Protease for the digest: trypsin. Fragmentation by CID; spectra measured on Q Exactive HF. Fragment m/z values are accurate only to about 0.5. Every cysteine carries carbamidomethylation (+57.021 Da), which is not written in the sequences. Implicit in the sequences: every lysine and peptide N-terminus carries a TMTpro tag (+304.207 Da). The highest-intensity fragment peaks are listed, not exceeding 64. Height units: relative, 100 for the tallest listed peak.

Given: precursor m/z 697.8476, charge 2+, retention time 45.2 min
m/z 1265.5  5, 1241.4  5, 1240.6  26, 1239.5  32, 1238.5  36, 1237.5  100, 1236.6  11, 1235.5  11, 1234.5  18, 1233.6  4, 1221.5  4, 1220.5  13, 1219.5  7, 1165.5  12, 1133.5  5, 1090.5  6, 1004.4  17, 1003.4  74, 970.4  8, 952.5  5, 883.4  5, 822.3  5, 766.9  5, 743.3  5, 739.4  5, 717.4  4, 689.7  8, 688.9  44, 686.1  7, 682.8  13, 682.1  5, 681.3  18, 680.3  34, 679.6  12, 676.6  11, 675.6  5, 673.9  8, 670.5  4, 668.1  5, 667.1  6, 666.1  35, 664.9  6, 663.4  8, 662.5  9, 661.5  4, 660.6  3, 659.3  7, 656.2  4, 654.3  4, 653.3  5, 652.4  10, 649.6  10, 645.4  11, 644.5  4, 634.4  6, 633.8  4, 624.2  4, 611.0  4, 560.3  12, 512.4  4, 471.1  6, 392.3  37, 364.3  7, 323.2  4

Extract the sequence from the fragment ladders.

Precursor at m/z 697.8476 and 2+, hence neutral mass 1393.681 Da.

Reading the y ions from the C-terminus, with water plus a proton (19.018) as the start:
y? 512.4: +493.4 = a gap, not read here
y? 656.2: +143.8 = a gap that could be G + S
y? 743.3: +87.1 = S
y? 1003.4: +260.1 = a gap that could be E + M, or F + L/I, or L/I + M(+15.99), or P + Y
Delta mass, final y ion to intact peptide (MH+): 391.3 = S with the terminal +304.21

Take a proton (1.007) as the start and read the b series from the N-terminus:
b1 392.3: +391.3 = S with the terminal +304.21
b3 652.4: +260.1 = a gap that could be E + M, or F + L/I, or L/I + M(+15.99), or P + Y
b4 739.4: +87.0 = S
b6 883.4: +144.0 = a gap that could be G + S
b7 970.4: +87.0 = S
b8 1133.5: +163.1 = Y
b9 1220.5: +87.0 = S
MH+ - H2O - last b ion: 156.2 = R

The steps fix S[gap 260.1]S[gap 144.0]SYSR, where a mass stands for residues that they leave open.

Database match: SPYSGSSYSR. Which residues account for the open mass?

PY accounts for the 260.1 gap (calc. 260.116).
GS accounts for the 144.0 gap (calc. 144.053).
The whole peptide comes to 1393.680 Da, against 1393.681 measured.

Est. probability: 0.99
Fragment assignments: y4 at 512.4, y6 at 656.2, y7 at 743.3, y9 at 1003.4, b1 at 392.3, b3 at 652.4, b4 at 739.4, b6 at 883.4, b7 at 970.4, b8 at 1133.5, b9 at 1220.5, b2-H2O at 471.1, b3-H2O at 634.4, b7-H2O at 952.5, a1 at 364.3, a3 at 624.2, precursor-H2O^2 at 688.9, b3+i at 653.3, y9+i at 1004.4, b9+i at 1221.5